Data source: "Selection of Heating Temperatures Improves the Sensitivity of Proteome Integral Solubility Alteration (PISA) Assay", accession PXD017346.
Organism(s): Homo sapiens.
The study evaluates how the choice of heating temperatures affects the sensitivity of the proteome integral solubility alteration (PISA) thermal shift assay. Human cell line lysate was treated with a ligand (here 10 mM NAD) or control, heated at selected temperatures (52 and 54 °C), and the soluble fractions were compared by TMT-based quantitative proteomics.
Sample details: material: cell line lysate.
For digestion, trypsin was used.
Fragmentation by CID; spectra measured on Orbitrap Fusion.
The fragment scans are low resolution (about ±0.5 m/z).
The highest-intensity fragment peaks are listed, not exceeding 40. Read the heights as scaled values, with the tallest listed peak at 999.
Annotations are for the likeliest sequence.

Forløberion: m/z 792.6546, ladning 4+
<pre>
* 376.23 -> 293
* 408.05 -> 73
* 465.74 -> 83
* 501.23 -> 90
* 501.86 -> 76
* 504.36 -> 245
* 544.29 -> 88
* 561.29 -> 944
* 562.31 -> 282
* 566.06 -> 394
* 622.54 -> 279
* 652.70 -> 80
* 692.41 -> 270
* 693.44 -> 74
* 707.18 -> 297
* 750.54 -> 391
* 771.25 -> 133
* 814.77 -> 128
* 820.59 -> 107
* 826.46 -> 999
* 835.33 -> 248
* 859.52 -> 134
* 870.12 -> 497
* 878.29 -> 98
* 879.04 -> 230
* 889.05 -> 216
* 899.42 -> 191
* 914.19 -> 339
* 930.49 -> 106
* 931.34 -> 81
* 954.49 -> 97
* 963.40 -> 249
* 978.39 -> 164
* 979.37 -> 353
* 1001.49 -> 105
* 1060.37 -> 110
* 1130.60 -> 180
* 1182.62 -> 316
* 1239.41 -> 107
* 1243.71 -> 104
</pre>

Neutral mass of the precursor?
3166.589 Da, from (m/z − 1.00728) × 4.

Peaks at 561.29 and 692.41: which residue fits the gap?
The residue mass of methionine (M) is 131.04, which matches the gap of 131.12.

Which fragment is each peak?
y3 561.29; b9²⁺ 566.06; b12²⁺ 750.54; b15²⁺ 914.19; y1 376.23; y3 iso1 562.31; b10²⁺ 622.54; y4 692.41; y14²⁺ 963.40; y12²⁺ 835.33; y2 504.36; y13²⁺ 899.42; b9 1130.60; b16²⁺ 978.39; b6 859.52; b13²⁺ 814.77; b17²⁺ 1060.37; b7 930.49; b8 1001.49; b10 1243.71; y3-NH3 544.29; b7 iso1 931.34; y4 iso1 693.44

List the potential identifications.
[+229.1629]-EQTTGLAAELQQQQAEYEDLMGQK[+229.1629]
Reliability: confident

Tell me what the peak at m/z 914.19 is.
Peak m/z 914.19 -> b15²⁺: the first 15 residues (EQTTGLAAELQQQQA), charge 2+.

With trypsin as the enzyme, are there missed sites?
No site was missed.

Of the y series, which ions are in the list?
y1, y2, y3, y4, y12, y13 and y14.

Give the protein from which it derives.
GRIP1-associated protein 1 (GRIPAP1, Q4V328), residues 361 to 384.